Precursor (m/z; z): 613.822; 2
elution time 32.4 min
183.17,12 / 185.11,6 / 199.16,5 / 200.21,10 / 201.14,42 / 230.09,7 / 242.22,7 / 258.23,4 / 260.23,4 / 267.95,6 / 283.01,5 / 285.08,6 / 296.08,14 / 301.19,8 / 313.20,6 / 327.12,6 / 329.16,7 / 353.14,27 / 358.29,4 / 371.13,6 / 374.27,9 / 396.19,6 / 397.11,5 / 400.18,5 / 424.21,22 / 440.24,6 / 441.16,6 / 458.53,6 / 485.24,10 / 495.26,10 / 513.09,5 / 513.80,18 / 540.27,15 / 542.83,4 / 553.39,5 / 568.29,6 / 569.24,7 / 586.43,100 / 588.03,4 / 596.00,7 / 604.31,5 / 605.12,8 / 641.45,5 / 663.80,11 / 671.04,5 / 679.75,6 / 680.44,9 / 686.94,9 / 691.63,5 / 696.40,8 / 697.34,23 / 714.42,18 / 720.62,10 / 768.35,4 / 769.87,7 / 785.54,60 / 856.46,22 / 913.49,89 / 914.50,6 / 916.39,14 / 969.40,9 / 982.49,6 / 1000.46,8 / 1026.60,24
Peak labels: 260.23 = y2 +LK, 374.27 = y3 +N, 586.43 = y5 +PD, 714.42 = y6 +Q, 785.54 = y7 +A, 856.46 = y8 +A, 913.49 = y9 +G, 1026.60 = y10 +L, 513.80 = y10++, 201.14 = b2 +EA, 371.13 = b4 +LG, 641.45 = b7 +AAQ, 242.22 = y2-H2O, 568.29 = y5-H2O, 569.24 = y5-NH3, 696.40 = y6-H2O, 697.34 = y6-NH3, 768.35 = y7-NH3, 183.17 = b2-H2O, 296.08 = b3-H2O, 353.14 = b4-H2O, 424.21 = b5-H2O, 495.26 = b6-H2O, 605.12 = parent-H2O++, 914.50 = y9 isotope
Sequence: EALGAAQPDNLK [near certain]
Modified residues: none | Chemical formula: C52H87N15O19 | Intensity explained: 67% | Bond coverage: 8 of 11 | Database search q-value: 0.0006 | Protein: Cullin-associated NEDD8-dissociated protein 2 (Cand2, Q6ZQ73) | Protein positions: 919-930 | Taxon: Mus musculus | Neutral mass: 1225.629 Da | Order taken from the database: E1-A2, P8-D9, L11-K12

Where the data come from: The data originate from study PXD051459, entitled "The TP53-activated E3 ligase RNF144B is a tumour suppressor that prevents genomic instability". Sampled organism(s): Mus musculus. Recorded for this sample: material: oncogene-expressing (E1A, HRas G12V) mouse embryonic fibroblasts; genotype: control shRNA (Renilla); medium: DMEM with 10% FBS. Protease for the digest: trypsin. Spectra were acquired by HCD fragmentation; the instrument was Orbitrap Eclipse. Fragment m/z values are accurate only to about 0.5.